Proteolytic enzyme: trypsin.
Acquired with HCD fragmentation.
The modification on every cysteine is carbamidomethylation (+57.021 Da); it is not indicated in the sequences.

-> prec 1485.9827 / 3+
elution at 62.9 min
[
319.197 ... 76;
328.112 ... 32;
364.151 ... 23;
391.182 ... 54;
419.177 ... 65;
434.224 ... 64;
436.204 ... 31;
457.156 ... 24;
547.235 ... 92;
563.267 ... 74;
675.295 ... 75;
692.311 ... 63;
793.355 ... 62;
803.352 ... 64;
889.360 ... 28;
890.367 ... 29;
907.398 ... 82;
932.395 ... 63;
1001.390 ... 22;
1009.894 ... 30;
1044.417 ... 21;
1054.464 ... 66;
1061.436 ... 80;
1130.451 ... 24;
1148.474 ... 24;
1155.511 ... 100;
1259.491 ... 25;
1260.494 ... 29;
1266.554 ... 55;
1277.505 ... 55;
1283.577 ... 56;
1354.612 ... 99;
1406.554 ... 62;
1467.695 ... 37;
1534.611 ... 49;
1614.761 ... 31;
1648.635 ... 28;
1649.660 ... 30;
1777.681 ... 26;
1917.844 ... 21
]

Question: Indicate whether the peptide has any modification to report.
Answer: Nope.

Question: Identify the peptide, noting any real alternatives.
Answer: SGHHQQQEESEEQNEGNSVLSGFSSEFLAQTFNTEEDTAK 0.99

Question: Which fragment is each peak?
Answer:
319.197,y3
434.224,y4
563.267,y5
692.311,y6
793.355,y7
907.398,y8
1054.464,y9
1155.511,y10
1283.577,y11
1354.612,y12
1467.695,y13
1614.761,y14
419.177,b4
547.235,b5
675.295,b6
803.352,b7
932.395,b8
1061.436,b9
1148.474,b10
1277.505,b11
1406.554,b12
1534.611,b13
1777.681,b15
889.360,b15^2+
890.367,y8-17
1266.554,y11-17
1044.417,b9-17
1130.451,b10-18
1259.491,b11-18
1260.494,b11-17
1009.894,b18-17^2+
391.182,a4
364.151,int SEF

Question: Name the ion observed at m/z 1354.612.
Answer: That's y12 at m/z 1354.612, in other words the last 12 residues (AQTFNTEEDTAK), charge 1+.

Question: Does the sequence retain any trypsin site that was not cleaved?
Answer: Zero.